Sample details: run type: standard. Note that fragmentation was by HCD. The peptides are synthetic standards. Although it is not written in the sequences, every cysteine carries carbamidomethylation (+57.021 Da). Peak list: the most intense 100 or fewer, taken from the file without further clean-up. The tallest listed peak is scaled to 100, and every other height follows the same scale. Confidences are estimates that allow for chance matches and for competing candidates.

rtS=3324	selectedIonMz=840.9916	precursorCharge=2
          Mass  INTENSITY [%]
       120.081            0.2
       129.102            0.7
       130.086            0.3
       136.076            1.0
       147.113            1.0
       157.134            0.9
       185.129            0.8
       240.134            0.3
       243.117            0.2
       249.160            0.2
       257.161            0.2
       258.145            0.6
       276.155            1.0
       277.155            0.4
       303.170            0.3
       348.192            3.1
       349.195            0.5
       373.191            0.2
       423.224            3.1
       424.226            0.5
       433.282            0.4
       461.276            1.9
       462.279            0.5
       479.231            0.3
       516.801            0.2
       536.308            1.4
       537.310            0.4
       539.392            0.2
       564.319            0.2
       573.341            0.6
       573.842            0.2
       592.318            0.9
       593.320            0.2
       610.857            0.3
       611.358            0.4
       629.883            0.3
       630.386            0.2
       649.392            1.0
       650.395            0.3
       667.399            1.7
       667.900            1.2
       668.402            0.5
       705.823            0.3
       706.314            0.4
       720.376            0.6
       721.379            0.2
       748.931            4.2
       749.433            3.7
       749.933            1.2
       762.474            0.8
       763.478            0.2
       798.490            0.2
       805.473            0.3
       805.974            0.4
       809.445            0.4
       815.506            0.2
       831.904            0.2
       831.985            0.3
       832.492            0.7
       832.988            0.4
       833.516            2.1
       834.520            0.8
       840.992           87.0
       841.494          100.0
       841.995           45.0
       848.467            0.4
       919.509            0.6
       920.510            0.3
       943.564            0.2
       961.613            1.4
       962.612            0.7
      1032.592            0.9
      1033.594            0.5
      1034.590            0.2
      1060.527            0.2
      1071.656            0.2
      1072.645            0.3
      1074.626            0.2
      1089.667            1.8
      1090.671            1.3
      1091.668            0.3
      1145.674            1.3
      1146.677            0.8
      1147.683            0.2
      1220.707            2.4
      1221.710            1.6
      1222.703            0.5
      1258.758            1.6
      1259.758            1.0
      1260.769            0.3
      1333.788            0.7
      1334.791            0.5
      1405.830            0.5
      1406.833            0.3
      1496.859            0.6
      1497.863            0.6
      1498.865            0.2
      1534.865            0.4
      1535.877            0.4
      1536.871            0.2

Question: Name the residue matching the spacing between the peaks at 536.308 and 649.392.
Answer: The residue matching the gap of 113.084 is leucine or isoleucine (L/I), residue mass 113.084.

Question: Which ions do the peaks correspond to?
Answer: 147.113: y1 +K, 276.155: y2 +E, 423.224: y3 +F, 536.308: y4 +I, 649.392: y5 +L, 762.474: y6 +L, 833.516: y7 +A, 961.613: y8 +K, 1089.667: y9 +Q, 1220.707: y10 +M, 610.857: y10 2+, 1333.788: y11 +L, 667.399: y11 2+, 1496.859: y12 +Y, 748.931: y12 2+, 805.473: y13 2+ +I, 185.129: b2 +AI, 348.192: b3 +Y, 461.276: b4 +L, 592.318: b5 +M, 720.376: b6 +Q, 848.467: b7 +K, 919.509: b8 +A, 1032.592: b9 +L, 516.801: b9 2+, 1145.674: b10 +L, 573.341: b10 2+, 1258.758: b11 +I, 629.883: b11 2+, 1405.830: b12 +F, 1534.865: b13 +E, 129.102: y1-H2O, 130.086: y1-NH3, 258.145: y2-H2O, 815.506: y7-H2O, 1071.656: y9-H2O, 1072.645: y9-NH3, 157.134: a2, 433.282: a4, 564.319: a5, 831.985: p-H2O 2+, 840.992: p 2+, 249.160: internal IY-CO, 257.161: internal QK, 277.155: internal IY, 373.191: internal LMQ, 120.081: immonium F, 136.076: immonium Y, 349.195: b3 isotope, 424.226: y3 isotope, 462.279: b4 isotope, 537.310: y4 isotope, 573.842: b10 2+ isotope, 593.320: b5 isotope, 611.358: y10 2+ isotope, 630.386: b11 2+ isotope, 650.395: y5 isotope, 667.900: y11 2+ isotope, 668.402: y11 2+ 2nd isotope, 721.379: b6 isotope, 749.433: y12 2+ isotope, 749.933: y12 2+ 2nd isotope, 763.478: y6 isotope, 805.974: y13 2+ isotope, 834.520: y7 isotope, 841.494: p 2+ isotope, 841.995: p 2+ 2nd isotope, 920.510: b8 isotope, 962.612: y8 isotope, 1033.594: b9 isotope, 1034.590: b9 2nd isotope, 1090.671: y9 isotope, 1091.668: y9 2nd isotope, 1146.677: b10 isotope, 1147.683: b10 2nd isotope, 1221.710: y10 isotope, 1259.758: b11 isotope, 1260.769: b11 2nd isotope, 1334.791: y11 isotope, 1406.833: b12 isotope, 1497.863: y12 isotope, 1498.865: y12 2nd isotope, 1535.877: b13 isotope, 1536.871: b13 2nd isotope

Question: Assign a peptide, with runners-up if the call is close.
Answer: AIYLMQKALLIFEK - 99%

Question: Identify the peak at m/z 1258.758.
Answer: The ion observed at m/z 1258.758 is b11. It represents the first 11 residues (AIYLMQKALLI), charge 1+.